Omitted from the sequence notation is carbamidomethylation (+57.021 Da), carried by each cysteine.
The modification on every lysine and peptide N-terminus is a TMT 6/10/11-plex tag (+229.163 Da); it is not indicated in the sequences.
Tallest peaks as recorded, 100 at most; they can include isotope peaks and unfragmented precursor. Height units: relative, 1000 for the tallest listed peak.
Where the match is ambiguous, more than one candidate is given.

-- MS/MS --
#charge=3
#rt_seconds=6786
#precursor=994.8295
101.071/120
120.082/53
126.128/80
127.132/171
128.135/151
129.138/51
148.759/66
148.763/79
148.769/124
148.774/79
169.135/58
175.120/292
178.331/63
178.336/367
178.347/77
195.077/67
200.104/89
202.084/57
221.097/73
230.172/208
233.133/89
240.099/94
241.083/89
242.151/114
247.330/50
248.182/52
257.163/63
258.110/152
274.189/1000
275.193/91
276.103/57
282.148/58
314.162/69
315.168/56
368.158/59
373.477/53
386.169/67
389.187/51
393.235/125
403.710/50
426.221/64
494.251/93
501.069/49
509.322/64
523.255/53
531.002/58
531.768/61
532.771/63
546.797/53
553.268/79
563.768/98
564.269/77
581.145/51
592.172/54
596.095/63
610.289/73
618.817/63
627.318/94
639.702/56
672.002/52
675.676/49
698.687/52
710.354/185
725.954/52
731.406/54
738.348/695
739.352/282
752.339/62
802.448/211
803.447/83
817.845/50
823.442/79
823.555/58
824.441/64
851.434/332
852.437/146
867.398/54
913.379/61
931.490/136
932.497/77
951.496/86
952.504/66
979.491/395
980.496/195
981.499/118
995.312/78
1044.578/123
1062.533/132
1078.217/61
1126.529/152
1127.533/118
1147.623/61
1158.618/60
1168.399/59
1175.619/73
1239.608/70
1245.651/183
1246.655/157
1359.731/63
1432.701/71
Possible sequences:
* YCGQLQM[Oxidation]IQEQISNLEAQITDVR 0.99
Calculated monoisotopic mass: 2981.4789 Da | Precursor mass error: -4.1 ppm | Explained intensity: 68% | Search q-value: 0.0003 | From protein: Keratin, type I cytoskeletal 9 (KRT9, P35527) | Residues: 405-427
Annotated peaks: 101.071 [immonium Q] | 126.128 [reporter] | 127.132 [reporter] | 128.135 [reporter] | 129.138 [reporter] | 175.120 [y(1)] | 200.104 [internal AQ] | 202.084 [internal SN] | 230.172 [cleaved tag] | 240.099 [internal QE-H2O] | 242.151 [internal QL] | 257.163 [y(2)-NH3] | 258.110 [internal QE] | 274.189 [y(2)] | 275.193 [y(2) isotope] | 276.103 [internal QM[Oxidation]] | 315.168 [internal ISN] | 368.158 [internal QEQ-H2O] | 386.169 [internal QEQ] | 389.187 [internal LQM[Oxidation]] | 393.235 [b(1)] | 553.268 [b(2)] | 610.289 [b(3)] | 710.354 [a(4)] | 731.406 [y(6)] | 738.348 [b(4)] | 739.352 [b(4) isotope] | 802.448 [y(7)] | 803.447 [y(7) isotope] | 823.442 [a(5)] | 824.441 [a(5) isotope] | 851.434 [b(5)] | 852.437 [b(5) isotope] | 931.490 [y(8)] | 932.497 [y(8) isotope] | 951.496 [a(6)] | 952.504 [a(6) isotope] | 979.491 [b(6)] | 980.496 [b(6) isotope] | 981.499 [b(6) 2nd isotope] | 1044.578 [y(9)] | 1062.533 [b(7)-CH4SO] | 1126.529 [b(7)] | 1127.533 [b(7) isotope] | 1158.618 [y(10)] | 1175.619 [b(8)-CH4SO] | 1239.608 [b(8)] | 1245.651 [y(11)] | 1246.655 [y(11) isotope]

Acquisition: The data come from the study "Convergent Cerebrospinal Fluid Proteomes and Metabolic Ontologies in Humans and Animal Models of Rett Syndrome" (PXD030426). Species listed for the study: Homo sapiens and Rattus norvegicus. Proteolytic enzyme: trypsin. Instrument used: Orbitrap Fusion Lumos. Fragmentation used: HCD.